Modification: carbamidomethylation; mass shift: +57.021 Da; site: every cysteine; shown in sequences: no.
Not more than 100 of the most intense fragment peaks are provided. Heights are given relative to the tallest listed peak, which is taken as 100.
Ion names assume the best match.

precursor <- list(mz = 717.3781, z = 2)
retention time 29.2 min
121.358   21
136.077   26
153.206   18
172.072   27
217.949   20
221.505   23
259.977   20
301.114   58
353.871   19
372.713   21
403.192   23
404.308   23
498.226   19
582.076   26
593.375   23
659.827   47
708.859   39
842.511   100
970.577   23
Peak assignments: 842.511 -> y7, 970.577 -> y8, 172.072 -> b2, 301.114 -> b3, 708.859 -> parent-NH3++, 136.077 -> immonium Y
Peptide call: GNEYQPSNIKRK, 90%
PTMs: none; Calculated mass: 1432.7423 Da; Matched intensity: 47%; Residues the ladder does not order: G1-N2, P6-K12

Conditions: Species in the dataset: Homo sapiens and Mus musculus. Proteins were digested with trypsin. Analysis was carried out on Q Exactive.